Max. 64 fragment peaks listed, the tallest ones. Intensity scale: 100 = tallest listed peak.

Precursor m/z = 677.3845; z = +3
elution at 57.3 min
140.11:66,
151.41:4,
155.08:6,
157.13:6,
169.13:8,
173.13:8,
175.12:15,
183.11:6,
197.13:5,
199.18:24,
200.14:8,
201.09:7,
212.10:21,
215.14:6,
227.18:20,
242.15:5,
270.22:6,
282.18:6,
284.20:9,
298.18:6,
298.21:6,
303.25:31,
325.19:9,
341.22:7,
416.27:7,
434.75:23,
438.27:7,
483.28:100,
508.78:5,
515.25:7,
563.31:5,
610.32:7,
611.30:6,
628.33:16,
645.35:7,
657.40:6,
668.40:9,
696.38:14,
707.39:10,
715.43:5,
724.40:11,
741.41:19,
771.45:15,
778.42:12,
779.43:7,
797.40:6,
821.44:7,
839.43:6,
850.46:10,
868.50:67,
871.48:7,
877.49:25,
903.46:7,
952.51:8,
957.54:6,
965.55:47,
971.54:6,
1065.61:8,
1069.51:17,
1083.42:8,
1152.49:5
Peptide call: ILSAENIPNLPPGGGLAGK[Propionyl]R
Probability: 90%
Runners-up: none
Modified residues: propionylation on K19
Formula: C90H152N26O27
Monoisotopic mass: 2029.1320 Da
Error: -0.2 ppm
Explained intensity: 57%
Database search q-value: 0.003
Organism: Homo sapiens
Fragment annotation: 175.12 y1, 416.27 y3, 657.40 y6, 771.45 y8, 868.50 y9, 434.75 y9(2+), 965.55 y10, 483.28 y10(2+), 227.18 b2, 628.33 b6, 741.41 b7, 952.51 b9, 1065.61 b10, 850.46 y17-NH3(2+), 610.32 b6-H2O, 611.30 b6-NH3, 724.40 b7-NH3, 821.44 b8-NH3, 199.18 a2, 155.08 internal PG, 201.09 internal AE, 212.10 internal PN, 242.15 internal GK[Propionyl], 325.19 internal NIP, 438.27 internal IPNL

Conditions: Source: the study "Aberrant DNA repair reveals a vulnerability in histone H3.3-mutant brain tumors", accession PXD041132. Species: Homo sapiens. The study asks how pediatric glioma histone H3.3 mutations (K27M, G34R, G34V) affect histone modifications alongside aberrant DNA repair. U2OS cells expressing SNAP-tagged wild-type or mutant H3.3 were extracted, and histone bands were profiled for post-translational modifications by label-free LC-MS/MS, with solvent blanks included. The proteins underwent trypsin digestion. Spectra were acquired by HCD fragmentation; the instrument was Q Exactive HF.